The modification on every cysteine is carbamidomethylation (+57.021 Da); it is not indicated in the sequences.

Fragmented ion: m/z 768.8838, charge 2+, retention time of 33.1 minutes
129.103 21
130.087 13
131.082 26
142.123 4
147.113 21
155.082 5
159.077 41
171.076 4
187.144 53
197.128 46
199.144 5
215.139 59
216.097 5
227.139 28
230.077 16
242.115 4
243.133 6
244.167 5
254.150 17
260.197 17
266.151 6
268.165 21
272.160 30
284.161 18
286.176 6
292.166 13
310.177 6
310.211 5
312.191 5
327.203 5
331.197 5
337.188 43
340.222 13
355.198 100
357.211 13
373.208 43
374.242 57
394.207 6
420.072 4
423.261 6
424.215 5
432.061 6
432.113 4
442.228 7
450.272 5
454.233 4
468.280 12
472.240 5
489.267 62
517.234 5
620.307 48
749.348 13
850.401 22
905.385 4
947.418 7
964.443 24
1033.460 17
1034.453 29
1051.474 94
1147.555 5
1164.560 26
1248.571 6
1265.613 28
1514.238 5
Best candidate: SAITLSNTEMN[Deamidated]NIK [0.95]
Modifications: deamidation on N11 | Elemental formula: C63H109N17O25S | Error: +1.9 ppm | Explained intensity: 81% | Bonds covered: 12 of 13 | Species: Homo sapiens
Annotation:
129.103 → y1-H2O
130.087 → y1-NH3
131.082 → a2
147.113 → y1
159.077 → b2
187.144 → int(IT-CO)
197.128 → int(IT-H2O)
215.139 → int(IT)
216.097 → int(NT)
230.077 → int(N[Deamidated]N)
244.167 → a3
254.150 → b3-H2O
260.197 → y2
268.165 → int(AIT-H2O)
272.160 → b3
286.176 → int(AIT)
355.198 → b4-H2O
357.211 → y3-NH3
373.208 → b4
374.242 → y3
468.280 → b5-H2O
472.240 → y4-NH3
489.267 → y4
517.234 → y9-H2O^2
620.307 → y5
749.348 → y6
850.401 → y7
947.418 → y8-NH3
964.443 → y8
1033.460 → y9-H2O
1034.453 → y9-NH3
1051.474 → y9
1164.560 → y10
1248.571 → y11-NH3
1265.613 → y11

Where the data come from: Organism(s): Homo sapiens. The experiment used HCD for fragmentation.